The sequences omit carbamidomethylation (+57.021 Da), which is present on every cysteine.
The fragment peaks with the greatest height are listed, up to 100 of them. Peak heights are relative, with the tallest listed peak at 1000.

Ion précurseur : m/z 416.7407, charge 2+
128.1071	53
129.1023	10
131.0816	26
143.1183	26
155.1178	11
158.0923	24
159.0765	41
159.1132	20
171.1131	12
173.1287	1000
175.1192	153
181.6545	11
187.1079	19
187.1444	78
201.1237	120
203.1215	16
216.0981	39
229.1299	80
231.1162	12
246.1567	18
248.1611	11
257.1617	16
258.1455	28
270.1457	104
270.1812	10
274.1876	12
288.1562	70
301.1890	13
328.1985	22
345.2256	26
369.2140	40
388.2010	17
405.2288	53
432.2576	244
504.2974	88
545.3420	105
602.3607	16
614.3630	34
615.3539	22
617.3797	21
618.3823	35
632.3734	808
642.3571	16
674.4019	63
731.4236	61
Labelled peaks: 175.1192 y1; 274.1876 y2; 405.2288 y3; 504.2974 y4; 617.3797 y5; 674.4019 y6; 731.4236 y7; 159.0765 b2; 216.0981 b3; 158.0923 y1-NH3; 257.1617 y2-NH3; 388.2010 y3-NH3; 131.0816 a2
Best hit: TGGLVMVR
Certainty: 99%
Mods: none
Chemical formula: C35H65N11O10S
Monoisotopic mass: 831.4637 Da
Mass error: +3.8 ppm
Explained intensity: 17%
Observed mass: 831.467 Da
Order not shown by the fragments: none
Likely interfering peptide: SISISVAR (2+), giving 201.1237 b2; 246.1567 y2; 288.1562 b3; 345.2256 y3; 432.2576 y4; 545.3420 y5; 632.3734 y6

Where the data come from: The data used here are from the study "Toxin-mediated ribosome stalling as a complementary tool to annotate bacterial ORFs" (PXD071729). The sample analysed here came from Mycobacterium tuberculosis H37Rv. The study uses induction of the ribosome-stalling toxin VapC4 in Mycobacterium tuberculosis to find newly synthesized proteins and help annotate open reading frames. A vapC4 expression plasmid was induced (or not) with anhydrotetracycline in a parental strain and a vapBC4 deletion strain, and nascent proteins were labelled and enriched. For digestion, trypsin was used. Acquisition was done on Orbitrap Eclipse.